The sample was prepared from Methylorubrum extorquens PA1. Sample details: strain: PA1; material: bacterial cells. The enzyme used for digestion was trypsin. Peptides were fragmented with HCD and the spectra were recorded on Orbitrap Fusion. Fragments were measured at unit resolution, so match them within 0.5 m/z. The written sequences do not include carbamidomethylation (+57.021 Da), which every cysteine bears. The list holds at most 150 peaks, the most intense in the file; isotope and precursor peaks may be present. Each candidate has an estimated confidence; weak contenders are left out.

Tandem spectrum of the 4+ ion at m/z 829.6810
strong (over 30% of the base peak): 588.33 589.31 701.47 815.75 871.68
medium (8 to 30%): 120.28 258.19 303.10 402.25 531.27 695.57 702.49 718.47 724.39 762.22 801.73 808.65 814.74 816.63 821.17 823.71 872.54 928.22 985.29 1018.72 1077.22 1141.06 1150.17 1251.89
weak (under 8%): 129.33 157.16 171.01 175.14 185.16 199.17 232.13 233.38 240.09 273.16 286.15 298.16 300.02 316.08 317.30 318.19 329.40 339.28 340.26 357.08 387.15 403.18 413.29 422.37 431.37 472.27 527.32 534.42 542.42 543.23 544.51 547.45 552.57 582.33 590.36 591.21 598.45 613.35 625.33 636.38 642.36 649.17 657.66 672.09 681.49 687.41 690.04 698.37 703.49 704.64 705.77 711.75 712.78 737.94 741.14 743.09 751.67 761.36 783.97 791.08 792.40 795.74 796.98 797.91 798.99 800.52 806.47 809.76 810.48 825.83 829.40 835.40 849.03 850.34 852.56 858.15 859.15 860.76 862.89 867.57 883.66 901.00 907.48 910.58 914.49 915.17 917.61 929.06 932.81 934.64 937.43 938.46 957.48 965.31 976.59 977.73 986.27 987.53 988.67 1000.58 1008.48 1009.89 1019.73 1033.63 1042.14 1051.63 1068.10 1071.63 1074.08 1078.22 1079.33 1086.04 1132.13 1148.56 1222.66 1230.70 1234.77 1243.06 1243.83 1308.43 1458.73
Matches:
1) [Carbamyl]-LTVDAVKEREEWELLNNSQFGLLGEVAGR	85%
Calculated monoisotopic mass: 3314.6895 Da | Precursor mass error: +1.6 ppm | Backbone bonds with an ion: 17 of 28 | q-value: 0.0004 | Residues whose order the peaks leave open: L1-T2, V3-D4, K7-L15, N17-S18
Matched peaks:
120.28	Imm-F
175.14	y1+
232.13	y2+
258.19	b2+
303.10	y3+
402.25	y4+
472.27	b4+
531.27	y5+
543.23	b5+
588.33	y6+
589.31	y6+ isotope
642.36	b6+
701.47	y7+
702.49	y7+ isotope
724.39	b18+++
814.74	y8+ or b13++
815.75	b20+++
871.68	y9+ or b14++
928.22	b15++
985.29	b16++
1018.72	y10+
1019.73	y10+ isotope
1141.06	b19-NH3++ or b19-H2O++
1251.89	b21++